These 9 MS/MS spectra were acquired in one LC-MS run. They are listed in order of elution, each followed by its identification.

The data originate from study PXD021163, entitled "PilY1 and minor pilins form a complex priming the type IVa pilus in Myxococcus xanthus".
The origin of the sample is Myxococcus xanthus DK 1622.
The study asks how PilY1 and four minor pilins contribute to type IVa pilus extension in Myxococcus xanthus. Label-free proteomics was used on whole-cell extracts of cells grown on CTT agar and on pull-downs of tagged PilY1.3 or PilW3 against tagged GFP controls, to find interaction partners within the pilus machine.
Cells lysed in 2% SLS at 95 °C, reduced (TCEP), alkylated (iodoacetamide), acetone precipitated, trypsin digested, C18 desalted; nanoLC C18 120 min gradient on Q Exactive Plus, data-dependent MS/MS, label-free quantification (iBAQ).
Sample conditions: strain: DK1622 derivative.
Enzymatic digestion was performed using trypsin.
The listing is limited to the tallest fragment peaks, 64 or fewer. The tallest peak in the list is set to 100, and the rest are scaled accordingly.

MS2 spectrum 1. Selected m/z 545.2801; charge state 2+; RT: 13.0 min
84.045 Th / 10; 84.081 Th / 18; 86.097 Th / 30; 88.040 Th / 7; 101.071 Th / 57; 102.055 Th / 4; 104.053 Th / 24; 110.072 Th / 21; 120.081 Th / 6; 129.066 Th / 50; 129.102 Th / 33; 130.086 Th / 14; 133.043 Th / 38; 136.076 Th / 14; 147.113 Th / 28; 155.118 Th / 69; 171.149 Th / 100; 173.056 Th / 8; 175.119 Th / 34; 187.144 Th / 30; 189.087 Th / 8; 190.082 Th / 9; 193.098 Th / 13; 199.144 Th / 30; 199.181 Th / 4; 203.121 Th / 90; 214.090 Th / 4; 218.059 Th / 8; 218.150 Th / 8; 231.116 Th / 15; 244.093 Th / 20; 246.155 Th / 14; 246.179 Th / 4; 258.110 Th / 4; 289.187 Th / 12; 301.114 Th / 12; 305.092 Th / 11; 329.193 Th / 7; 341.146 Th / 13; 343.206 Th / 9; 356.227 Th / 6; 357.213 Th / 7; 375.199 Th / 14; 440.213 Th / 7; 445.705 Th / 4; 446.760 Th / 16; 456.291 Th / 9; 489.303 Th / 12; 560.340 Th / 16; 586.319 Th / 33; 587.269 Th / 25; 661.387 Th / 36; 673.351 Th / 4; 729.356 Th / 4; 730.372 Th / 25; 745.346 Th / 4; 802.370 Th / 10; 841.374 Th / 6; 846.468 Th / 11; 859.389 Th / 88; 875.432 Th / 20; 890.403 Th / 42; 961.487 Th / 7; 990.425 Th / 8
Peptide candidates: {"GADGQTASLAAK": "confident"}
Calculated mass: 1088.5462 Da | Precursor mass error: -0.5 ppm | Backbone bonds with an ion: 9 of 11
Peaks accounted for: 147.113 -> y1 | 218.150 -> y2 | 289.187 -> y3 | 489.303 -> y5 | 560.340 -> y6 | 661.387 -> y7 | 846.468 -> y9 | 961.487 -> y10 | 129.066 -> b2 | 244.093 -> b3 | 301.114 -> b4 | 129.102 -> y1-H2O | 130.086 -> y1-NH3 | 101.071 -> a2 | 84.045 -> immonium Q-NH3 | 84.081 -> immonium K-NH3 | 86.097 -> immonium L/I | 88.040 -> immonium D

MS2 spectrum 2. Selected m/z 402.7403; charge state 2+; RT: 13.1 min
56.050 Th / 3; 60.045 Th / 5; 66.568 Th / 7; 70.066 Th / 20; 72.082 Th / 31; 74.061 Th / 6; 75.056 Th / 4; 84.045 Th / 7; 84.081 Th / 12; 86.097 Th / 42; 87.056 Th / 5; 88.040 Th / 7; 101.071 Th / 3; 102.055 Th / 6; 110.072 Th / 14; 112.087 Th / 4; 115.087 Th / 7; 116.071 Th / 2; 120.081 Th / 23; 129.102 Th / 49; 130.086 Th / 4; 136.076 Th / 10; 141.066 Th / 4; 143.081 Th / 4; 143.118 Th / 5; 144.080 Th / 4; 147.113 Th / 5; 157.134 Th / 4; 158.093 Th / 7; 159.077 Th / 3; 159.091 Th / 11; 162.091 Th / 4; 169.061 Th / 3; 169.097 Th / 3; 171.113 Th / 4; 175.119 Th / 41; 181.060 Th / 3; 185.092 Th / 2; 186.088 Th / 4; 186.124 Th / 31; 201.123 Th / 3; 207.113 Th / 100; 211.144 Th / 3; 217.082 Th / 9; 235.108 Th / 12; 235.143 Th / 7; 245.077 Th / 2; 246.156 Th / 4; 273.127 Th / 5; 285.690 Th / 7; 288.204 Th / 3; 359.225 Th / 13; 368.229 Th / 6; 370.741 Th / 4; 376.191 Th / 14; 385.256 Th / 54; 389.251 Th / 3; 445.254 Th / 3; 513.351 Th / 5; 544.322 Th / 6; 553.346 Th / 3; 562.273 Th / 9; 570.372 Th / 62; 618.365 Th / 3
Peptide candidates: {"SFGKPIR": "confident"}
Calculated mass: 803.4654 Da | Precursor mass error: +0.8 ppm | Backbone bonds with an ion: 6 of 6
Peaks accounted for: 175.119 -> y1 | 288.204 -> y2 | 385.256 -> y3 | 513.351 -> y4 | 570.372 -> y5 | 285.690 -> y5(2+) | 359.225 -> y6(2+) | 235.108 -> b2 | 158.093 -> y1-NH3 | 368.229 -> y3-NH3 | 553.346 -> y5-NH3 | 60.045 -> a1 | 207.113 -> a2 | 186.124 -> int GK | 211.144 -> int PI | 70.066 -> immonium P | 84.081 -> immonium K-NH3 | 86.097 -> immonium L/I | 112.087 -> immonium R-NH3 | 120.081 -> immonium F

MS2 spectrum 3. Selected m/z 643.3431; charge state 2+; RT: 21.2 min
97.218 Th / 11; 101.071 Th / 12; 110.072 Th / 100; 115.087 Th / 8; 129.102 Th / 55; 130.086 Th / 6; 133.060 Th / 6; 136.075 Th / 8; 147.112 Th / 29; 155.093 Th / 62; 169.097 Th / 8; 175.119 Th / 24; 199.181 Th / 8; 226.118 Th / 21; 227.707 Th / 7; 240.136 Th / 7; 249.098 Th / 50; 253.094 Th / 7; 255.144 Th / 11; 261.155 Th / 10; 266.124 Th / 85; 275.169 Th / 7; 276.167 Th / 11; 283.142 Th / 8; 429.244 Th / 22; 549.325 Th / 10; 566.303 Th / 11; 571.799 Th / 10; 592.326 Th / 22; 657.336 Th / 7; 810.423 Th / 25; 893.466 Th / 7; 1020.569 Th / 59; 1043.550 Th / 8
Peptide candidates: {"HQPLPFHPNAK": "confident"}
Calculated mass: 1284.6727 Da | Precursor mass error: -0.8 ppm | Backbone bonds with an ion: 5 of 10
Peaks accounted for: 147.112 -> y1 | 429.244 -> y4 | 566.303 -> y5 | 810.423 -> y7 | 1020.569 -> y9 | 266.124 -> b2 | 129.102 -> y1-H2O | 130.086 -> y1-NH3 | 249.098 -> b2-NH3 | 226.118 -> int QP | 283.142 -> int PNA | 592.326 -> int PLPFH | 101.071 -> immonium Q | 110.072 -> immonium H

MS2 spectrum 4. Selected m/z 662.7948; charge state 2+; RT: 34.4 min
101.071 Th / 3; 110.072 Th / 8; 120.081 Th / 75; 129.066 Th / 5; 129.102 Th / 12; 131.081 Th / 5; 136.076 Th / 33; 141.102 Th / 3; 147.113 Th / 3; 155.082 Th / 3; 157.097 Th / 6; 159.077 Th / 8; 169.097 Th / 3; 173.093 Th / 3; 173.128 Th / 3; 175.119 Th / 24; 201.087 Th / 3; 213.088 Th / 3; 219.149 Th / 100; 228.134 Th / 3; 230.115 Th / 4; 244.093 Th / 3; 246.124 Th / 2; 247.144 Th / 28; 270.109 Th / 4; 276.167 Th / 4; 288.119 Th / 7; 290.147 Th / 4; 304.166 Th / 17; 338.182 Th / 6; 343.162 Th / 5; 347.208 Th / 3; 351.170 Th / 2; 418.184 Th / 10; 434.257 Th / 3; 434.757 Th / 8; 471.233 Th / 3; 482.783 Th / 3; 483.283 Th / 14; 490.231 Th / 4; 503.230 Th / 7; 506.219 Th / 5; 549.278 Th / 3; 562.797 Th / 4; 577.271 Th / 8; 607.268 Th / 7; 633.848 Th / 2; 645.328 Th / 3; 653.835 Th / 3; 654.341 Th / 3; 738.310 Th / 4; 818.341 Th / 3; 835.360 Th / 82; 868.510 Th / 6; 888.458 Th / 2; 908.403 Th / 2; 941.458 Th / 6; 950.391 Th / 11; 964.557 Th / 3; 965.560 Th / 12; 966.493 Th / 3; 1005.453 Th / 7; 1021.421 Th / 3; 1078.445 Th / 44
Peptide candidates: {"FVGADPMTSEDR": "confident"}
Calculated mass: 1323.5765 Da | Precursor mass error: -1.1 ppm | Backbone bonds with an ion: 9 of 11
Peaks accounted for: 175.119 -> y1 | 290.147 -> y2 | 506.219 -> y4 | 607.268 -> y5 | 738.310 -> y6 | 835.360 -> y7 | 418.184 -> y7(2+) | 950.391 -> y8 | 1021.421 -> y9 | 1078.445 -> y10 | 247.144 -> b2 | 304.166 -> b3 | 490.231 -> b5 | 818.341 -> y7-NH3 | 219.149 -> a2 | 276.167 -> a3 | 101.071 -> int GA-CO | 129.066 -> int GA | 129.102 -> int VG-CO | 157.097 -> int VG | 213.088 -> int DP | 228.134 -> int VGA | 244.093 -> int GAD | 343.162 -> int VGAD | 120.081 -> immonium F

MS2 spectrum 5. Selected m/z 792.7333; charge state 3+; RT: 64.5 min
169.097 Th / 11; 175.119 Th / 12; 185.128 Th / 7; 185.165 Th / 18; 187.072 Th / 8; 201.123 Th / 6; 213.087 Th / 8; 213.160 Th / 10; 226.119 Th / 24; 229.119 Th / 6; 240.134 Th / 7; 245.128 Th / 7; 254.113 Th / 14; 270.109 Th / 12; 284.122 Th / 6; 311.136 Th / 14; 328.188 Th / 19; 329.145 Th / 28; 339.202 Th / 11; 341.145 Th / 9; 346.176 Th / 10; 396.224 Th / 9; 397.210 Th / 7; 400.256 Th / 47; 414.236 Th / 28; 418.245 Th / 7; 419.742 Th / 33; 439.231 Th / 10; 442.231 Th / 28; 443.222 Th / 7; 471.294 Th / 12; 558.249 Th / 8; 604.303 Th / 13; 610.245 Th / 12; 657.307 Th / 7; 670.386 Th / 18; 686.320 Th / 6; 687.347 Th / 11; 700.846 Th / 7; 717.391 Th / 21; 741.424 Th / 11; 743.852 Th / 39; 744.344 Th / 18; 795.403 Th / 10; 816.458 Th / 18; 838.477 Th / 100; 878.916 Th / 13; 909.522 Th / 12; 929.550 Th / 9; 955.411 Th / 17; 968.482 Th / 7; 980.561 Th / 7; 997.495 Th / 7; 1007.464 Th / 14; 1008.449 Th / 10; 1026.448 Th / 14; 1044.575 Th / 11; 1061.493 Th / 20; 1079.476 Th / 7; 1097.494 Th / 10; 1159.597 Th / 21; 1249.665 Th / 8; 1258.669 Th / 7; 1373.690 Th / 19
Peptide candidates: {"EAAGIPFTPDAGPGDAAPAAQAPGVK": "probable"}
Calculated mass: 2375.1757 Da | Precursor mass error: +1.0 ppm | Backbone bonds with an ion: 11 of 25
Peaks accounted for: 400.256 -> y4 | 471.294 -> y5 | 670.386 -> y7 | 741.424 -> y8 | 838.477 -> y9 | 419.742 -> y9(2+) | 909.522 -> y10 | 980.561 -> y11 | 1249.665 -> y14 | 795.403 -> y18(2+) | 329.145 -> b4 | 442.231 -> b5 | 254.113 -> b3-H2O | 311.136 -> b4-H2O | 414.236 -> a5 | 226.119 -> int AGP | 240.134 -> int AAP | 270.109 -> int PGD | 284.122 -> int PDA | 339.202 -> int AGIP | 341.145 -> int PDAG | 346.176 -> int PFT | 439.231 -> int PAAQA
Probably co-isolated: VLDVDDLVIADKDR (2+, m/z 793.43): 175.119 -> y1 | 213.160 -> b2 | 328.188 -> b3 | 418.245 -> y3 | 604.303 -> y5 | 657.307 -> b6 | 717.391 -> y6 | 816.458 -> y7 | 1044.575 -> y9 | 1159.597 -> y10 | 1258.669 -> y11 | 1373.690 -> y12

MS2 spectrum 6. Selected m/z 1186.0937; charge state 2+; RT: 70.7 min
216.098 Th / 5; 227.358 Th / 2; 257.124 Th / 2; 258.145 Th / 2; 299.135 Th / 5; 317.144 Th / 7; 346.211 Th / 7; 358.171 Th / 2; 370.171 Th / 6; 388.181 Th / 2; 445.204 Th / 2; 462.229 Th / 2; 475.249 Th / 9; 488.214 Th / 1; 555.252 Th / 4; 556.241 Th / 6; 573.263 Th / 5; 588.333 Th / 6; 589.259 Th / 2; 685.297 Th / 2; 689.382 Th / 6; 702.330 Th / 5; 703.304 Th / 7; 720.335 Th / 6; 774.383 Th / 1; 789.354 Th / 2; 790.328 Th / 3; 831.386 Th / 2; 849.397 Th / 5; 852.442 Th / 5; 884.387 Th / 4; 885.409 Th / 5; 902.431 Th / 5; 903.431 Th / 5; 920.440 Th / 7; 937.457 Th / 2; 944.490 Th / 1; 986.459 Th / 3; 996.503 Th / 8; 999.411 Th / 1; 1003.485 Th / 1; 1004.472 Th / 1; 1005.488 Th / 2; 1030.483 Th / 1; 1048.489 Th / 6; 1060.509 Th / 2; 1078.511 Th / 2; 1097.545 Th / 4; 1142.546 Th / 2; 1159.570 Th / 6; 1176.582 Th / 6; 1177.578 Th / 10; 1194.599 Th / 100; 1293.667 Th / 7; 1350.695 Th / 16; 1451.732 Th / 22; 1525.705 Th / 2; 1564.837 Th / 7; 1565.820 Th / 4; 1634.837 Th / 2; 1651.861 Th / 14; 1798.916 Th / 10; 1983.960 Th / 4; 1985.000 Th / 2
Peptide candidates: {"TNTAGQFSLTGVPTGSYTLEAQK": "confident"}
Calculated mass: 2370.1703 Da | Precursor mass error: +1.1 ppm | Backbone bonds with an ion: 18 of 22
Peaks accounted for: 346.211 -> y3 | 475.249 -> y4 | 588.333 -> y5 | 689.382 -> y6 | 852.442 -> y7 | 996.503 -> y9 | 1097.545 -> y10 | 1194.599 -> y11 | 1293.667 -> y12 | 1350.695 -> y13 | 1451.732 -> y14 | 1564.837 -> y15 | 1651.861 -> y16 | 1798.916 -> y17 | 216.098 -> b2 | 317.144 -> b3 | 388.181 -> b4 | 445.204 -> b5 | 573.263 -> b6 | 720.335 -> b7 | 920.440 -> b9 | 1078.511 -> b11 | 1177.578 -> b12 | 258.145 -> y2-NH3 | 1176.582 -> y11-H2O | 1634.837 -> y16-NH3 | 299.135 -> b3-H2O | 370.171 -> b4-H2O | 555.252 -> b6-H2O | 556.241 -> b6-NH3 | 702.330 -> b7-H2O | 703.304 -> b7-NH3 | 789.354 -> b8-H2O | 790.328 -> b8-NH3 | 902.431 -> b9-H2O | 903.431 -> b9-NH3 | 1003.485 -> b10-H2O | 1004.472 -> b10-NH3 | 1060.509 -> b11-H2O | 1159.570 -> b12-H2O | 257.124 -> int AGQ | 358.171 -> int TAGQ

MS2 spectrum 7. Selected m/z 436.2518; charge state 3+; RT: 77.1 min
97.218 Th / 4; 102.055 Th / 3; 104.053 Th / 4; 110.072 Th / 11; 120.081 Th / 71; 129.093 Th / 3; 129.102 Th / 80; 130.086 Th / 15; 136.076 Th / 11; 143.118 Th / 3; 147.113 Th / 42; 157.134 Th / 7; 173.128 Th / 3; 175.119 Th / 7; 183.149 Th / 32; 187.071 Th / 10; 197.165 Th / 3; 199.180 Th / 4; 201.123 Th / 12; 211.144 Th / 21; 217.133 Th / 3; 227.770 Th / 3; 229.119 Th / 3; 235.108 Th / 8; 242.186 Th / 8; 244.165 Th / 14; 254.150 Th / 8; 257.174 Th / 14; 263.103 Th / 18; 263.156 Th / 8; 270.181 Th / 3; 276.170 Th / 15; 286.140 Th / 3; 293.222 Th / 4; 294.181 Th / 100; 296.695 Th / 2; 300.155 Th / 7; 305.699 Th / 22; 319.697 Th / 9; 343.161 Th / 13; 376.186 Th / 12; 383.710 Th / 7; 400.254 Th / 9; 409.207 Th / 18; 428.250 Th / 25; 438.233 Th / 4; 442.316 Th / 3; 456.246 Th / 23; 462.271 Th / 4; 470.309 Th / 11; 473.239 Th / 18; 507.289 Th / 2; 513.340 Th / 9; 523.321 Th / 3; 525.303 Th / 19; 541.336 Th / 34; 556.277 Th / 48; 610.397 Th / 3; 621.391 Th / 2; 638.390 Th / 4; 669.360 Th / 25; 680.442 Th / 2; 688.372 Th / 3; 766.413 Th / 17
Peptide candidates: {"LKGELPLFDFK": "confident"}
Calculated mass: 1305.7333 Da | Precursor mass error: +0.2 ppm | Backbone bonds with an ion: 8 of 10
Peaks accounted for: 147.113 -> y1 | 294.181 -> y2 | 409.207 -> y3 | 556.277 -> y4 | 669.360 -> y5 | 766.413 -> y6 | 383.710 -> y6(2+) | 242.186 -> b2 | 428.250 -> b4 | 541.336 -> b5 | 638.390 -> b6 | 319.697 -> b6(2+) | 507.289 -> b9(2+) | 129.102 -> y1-H2O | 130.086 -> y1-NH3 | 276.170 -> y2-H2O | 523.321 -> b5-H2O | 400.254 -> a4 | 513.340 -> a5 | 183.149 -> int LP-CO | 187.071 -> int GE | 211.144 -> int LP | 235.108 -> int FD-CO | 263.103 -> int FD | 300.155 -> int GEL | 376.186 -> int LFD | 473.239 -> int PLFD | 102.055 -> immonium E | 120.081 -> immonium F

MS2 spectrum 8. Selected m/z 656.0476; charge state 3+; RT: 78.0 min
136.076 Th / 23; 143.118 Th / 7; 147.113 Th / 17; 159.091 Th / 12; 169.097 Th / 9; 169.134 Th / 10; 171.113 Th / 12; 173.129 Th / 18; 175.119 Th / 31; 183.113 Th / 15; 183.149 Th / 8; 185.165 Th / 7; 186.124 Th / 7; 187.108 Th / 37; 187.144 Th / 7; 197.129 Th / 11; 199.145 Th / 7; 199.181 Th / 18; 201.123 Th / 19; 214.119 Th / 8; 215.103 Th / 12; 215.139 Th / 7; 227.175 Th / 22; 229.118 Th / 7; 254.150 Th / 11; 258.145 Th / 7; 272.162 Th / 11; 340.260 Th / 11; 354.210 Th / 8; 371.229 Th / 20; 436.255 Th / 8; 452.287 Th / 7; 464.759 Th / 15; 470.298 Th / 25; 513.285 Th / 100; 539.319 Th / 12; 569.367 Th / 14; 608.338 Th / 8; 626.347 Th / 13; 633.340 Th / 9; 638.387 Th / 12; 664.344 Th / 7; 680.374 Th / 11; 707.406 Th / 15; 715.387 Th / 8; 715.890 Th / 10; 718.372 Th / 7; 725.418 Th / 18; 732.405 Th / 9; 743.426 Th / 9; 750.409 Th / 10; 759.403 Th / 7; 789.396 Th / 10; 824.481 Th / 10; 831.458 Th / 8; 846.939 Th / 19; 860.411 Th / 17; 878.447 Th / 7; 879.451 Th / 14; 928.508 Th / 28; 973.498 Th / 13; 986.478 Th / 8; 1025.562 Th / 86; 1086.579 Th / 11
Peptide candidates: {"VTAVVVSSVVPPLQSNLEK": "confident"}
Calculated mass: 1965.1146 Da | Precursor mass error: +3.2 ppm | Backbone bonds with an ion: 11 of 18
Peaks accounted for: 147.113 -> y1 | 718.372 -> y6 | 831.458 -> y7 | 928.508 -> y8 | 464.759 -> y8(2+) | 1025.562 -> y9 | 513.285 -> y9(2+) | 201.123 -> b2 | 272.162 -> b3 | 371.229 -> b4 | 470.298 -> b5 | 569.367 -> b6 | 743.426 -> b8 | 258.145 -> y2-H2O | 183.113 -> b2-H2O | 254.150 -> b3-H2O | 452.287 -> b5-H2O | 638.387 -> b7-H2O | 725.418 -> b8-H2O | 824.481 -> b9-H2O | 173.129 -> a2 | 143.118 -> int AV-CO | 169.097 -> int VS-H2O | 169.134 -> int VP-CO | 171.113 -> int AV | 187.108 -> int VS | 197.129 -> int VP | 199.145 -> int VV | 436.255 -> int PPLQ

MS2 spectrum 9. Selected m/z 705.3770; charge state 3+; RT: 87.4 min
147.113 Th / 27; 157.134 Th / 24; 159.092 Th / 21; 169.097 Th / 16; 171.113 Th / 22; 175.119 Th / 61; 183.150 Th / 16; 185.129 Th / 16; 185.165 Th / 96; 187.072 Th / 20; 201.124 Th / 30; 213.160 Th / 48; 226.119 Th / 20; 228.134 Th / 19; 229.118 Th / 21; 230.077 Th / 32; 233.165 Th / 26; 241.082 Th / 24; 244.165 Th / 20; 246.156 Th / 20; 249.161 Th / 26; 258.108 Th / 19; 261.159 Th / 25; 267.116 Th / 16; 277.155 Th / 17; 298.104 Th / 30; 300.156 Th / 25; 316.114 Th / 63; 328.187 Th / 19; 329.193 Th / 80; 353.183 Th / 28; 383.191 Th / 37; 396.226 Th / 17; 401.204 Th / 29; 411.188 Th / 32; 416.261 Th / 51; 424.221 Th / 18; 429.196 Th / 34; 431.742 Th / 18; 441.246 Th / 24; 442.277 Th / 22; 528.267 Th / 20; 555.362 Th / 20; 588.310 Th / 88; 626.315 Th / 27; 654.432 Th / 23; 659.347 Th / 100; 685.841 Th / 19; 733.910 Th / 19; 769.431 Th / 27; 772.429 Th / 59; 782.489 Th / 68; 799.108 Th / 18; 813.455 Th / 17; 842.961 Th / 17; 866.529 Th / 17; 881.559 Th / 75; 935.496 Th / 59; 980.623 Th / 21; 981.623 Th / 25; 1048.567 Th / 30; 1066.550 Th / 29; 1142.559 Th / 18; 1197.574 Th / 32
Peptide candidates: {"QQLAPLGTAGELYLAGDGLAR": "probable"}
Calculated mass: 2113.1168 Da | Precursor mass error: -3.6 ppm | Backbone bonds with an ion: 9 of 20
Peaks accounted for: 175.119 -> y1 | 246.156 -> y2 | 416.261 -> y4 | 588.310 -> y6 | 659.347 -> y7 | 772.429 -> y8 | 935.496 -> y9 | 441.246 -> b4 | 1066.550 -> b11 | 353.183 -> b3-NH3 | 424.221 -> b4-NH3 | 230.077 -> int GDG | 258.108 -> int AGE | 300.156 -> int GEL